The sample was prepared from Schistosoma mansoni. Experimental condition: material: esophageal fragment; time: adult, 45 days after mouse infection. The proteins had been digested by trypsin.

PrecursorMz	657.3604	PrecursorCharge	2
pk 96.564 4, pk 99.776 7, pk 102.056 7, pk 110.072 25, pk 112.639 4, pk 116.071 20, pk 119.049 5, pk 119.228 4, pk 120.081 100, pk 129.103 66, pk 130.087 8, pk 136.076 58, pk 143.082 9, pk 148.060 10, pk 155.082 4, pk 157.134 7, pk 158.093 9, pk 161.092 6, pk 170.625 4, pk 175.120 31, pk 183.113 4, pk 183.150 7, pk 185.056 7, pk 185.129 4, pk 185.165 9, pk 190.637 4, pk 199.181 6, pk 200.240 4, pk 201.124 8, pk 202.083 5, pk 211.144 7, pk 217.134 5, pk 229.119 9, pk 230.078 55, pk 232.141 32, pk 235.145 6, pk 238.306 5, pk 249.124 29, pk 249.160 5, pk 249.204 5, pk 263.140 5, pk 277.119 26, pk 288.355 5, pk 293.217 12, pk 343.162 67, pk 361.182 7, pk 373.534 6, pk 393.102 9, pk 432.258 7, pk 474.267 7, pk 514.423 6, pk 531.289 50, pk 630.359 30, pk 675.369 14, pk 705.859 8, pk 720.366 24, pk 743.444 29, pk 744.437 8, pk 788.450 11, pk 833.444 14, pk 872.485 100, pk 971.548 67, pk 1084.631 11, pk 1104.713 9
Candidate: NDLVELVGIEGR
Match probability: 99%
Not ruled out: none
PTMs: none | Formula: C56H96N16O20 | Theoretical neutral mass: 1312.6987 Da | Intensity explained: 46% | Backbone bonds with an ion: 10 of 11 | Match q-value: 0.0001 | Source protein: Peptidylglycine monooxygenase (A0A5K4FA92) | Taxon: Schistosoma mansoni | Residues the ladder does not order: N1-D2
Fragment annotation:
102.056,imm. E
158.093,y1-NH3
175.120,y1
201.124,int DL-CO
202.083,a2
229.119,int DL
230.078,b2
232.141,y2
343.162,b3
361.182,y3
474.267,y4
531.289,y5
630.359,y6
743.444,y7
872.485,y8
971.548,y9
1084.631,y10